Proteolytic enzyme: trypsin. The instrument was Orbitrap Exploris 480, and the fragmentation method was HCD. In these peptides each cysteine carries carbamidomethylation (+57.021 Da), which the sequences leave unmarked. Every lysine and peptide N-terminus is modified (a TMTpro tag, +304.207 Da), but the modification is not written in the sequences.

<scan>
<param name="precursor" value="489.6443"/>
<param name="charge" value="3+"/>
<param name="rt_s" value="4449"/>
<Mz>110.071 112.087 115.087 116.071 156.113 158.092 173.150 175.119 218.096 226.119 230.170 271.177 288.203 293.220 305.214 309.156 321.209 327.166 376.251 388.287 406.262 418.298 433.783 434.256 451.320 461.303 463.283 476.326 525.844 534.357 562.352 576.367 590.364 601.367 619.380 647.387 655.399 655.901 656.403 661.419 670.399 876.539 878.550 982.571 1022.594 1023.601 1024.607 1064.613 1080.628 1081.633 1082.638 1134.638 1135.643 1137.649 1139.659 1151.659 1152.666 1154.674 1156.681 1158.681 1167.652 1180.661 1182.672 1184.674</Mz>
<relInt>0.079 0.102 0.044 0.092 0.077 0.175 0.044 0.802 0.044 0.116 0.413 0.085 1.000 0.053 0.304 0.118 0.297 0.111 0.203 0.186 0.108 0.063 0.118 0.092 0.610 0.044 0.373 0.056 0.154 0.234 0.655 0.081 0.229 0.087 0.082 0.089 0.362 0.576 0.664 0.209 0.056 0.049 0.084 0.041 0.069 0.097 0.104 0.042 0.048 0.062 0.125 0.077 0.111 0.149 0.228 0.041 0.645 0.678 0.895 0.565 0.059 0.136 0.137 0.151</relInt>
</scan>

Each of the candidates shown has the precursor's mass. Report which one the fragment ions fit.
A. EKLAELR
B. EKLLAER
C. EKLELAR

A (EKLAELR).

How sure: fairly high
Labelled peaks:
ion	m/z
Imm-R-17	112.087
y1-17	158.092
y1	175.119
y2-17	271.177
y2	288.203
tag ion	305.214
a1	406.262
b2^2	433.783
b1	434.256
b4^2	525.844
b5^2	590.364
y5	601.367